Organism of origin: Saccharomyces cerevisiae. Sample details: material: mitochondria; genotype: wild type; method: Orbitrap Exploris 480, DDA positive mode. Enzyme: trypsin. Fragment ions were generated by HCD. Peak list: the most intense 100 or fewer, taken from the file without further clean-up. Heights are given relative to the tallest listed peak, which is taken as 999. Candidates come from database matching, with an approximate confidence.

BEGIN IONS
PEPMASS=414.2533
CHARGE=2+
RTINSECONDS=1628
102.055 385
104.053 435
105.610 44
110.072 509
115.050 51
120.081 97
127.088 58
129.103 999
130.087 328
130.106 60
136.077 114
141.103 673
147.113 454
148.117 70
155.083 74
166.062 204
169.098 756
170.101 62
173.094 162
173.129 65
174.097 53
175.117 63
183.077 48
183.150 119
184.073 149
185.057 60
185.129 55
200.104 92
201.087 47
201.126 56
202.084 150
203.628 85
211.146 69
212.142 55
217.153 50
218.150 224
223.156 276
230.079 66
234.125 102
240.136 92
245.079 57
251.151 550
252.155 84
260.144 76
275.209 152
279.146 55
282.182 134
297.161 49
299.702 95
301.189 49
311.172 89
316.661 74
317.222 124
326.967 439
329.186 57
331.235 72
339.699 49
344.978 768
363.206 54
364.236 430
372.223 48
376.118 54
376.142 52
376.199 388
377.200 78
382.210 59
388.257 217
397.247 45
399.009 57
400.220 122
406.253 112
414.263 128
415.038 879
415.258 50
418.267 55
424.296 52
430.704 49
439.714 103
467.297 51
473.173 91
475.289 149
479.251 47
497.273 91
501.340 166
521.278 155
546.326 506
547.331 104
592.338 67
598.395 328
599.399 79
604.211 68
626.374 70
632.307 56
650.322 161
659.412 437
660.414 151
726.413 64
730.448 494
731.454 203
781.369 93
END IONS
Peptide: PAIAGSLAK (0.99)
Mods: none
Calculated mass: 826.4913 Da
Precursor mass error: +1.0 ppm
Share of listed intensity explained: 36%
Protein's organism: Saccharomyces cerevisiae
Precursor neutral mass: 826.492 Da
Assigned peaks: 129.103 = y1-H2O; 130.087 = y1-NH3; 130.106 = y1-H2O iso1; 141.103 = a2; 147.113 = y1; 148.117 = y1 iso1; 169.098 = b2; 170.101 = b2 iso1; 201.126 = y2-NH3; 218.150 = y2; 282.182 = b3; 329.186 = internal-IAGS; 331.235 = y3; 418.267 = y4; 475.289 = y5; 497.273 = b6; 546.326 = y6; 547.331 = y6 iso1; 659.412 = y7; 660.414 = y7 iso1; 730.448 = y8; 731.454 = y8 iso1